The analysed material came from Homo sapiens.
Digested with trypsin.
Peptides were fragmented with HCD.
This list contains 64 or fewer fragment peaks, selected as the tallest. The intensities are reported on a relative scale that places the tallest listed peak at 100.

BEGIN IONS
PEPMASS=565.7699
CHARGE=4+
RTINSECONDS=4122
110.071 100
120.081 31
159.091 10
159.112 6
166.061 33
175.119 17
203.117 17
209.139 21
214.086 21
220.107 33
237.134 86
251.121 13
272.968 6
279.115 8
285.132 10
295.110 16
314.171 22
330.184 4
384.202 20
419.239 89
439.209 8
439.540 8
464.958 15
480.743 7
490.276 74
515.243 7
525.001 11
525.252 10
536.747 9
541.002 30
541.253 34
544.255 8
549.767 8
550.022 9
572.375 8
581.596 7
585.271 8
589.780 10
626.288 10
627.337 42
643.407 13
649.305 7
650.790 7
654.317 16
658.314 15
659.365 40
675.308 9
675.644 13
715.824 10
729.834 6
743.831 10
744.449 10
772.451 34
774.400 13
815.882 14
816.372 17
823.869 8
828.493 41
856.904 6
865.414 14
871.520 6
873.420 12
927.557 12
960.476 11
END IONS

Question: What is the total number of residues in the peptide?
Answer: Number of residues: 18.

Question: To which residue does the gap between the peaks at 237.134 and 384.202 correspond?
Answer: Measured gap 147.068 versus residue mass 147.068: a match to phenylalanine (F).

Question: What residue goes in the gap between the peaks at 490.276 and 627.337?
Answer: The difference is 137.061, which corresponds to histidine (H), residue mass 137.059.

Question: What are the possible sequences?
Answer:
1. VHFM[Oxidation]VSLDHSMWFHAPFR - confident

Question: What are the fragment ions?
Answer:
- Imm-H, 110.07
- Imm-F, 120.08
- Imm-W, 159.09
- y1, 175.12
- a2, 209.14
- b2, 237.13
- int(HF), 285.13
- int(FM[Oxidation]), 295.11
- y5^2+, 314.17
- b3, 384.20
- y3, 419.24
- y10^3+, 439.21
- y10^3+ isotope, 439.54
- y7^2+, 480.74
- y4, 490.28
- y12^3+, 515.24
- y17^4+, 541.00
- y17^4+ isotope, 541.25
- y13^3+, 544.26
- prec-CH4SO^4+, 549.77
- prec-CH4SO^4+ isotope, 550.02
- b10^2+, 585.27
- y9^2+, 589.78
- y15^3+, 626.29
- y5, 627.34
- y10-H2O^2+, 649.31
- b11^2+, 650.79
- y10^2+, 658.31
- y16^3+, 675.31
- y16^3+ isotope, 675.64
- y11^2+, 715.82
- b12^2+, 743.83
- y6, 774.40
- y13^2+, 815.88
- y14-NH3^2+, 856.90
- y14^2+, 865.41
- y7, 960.48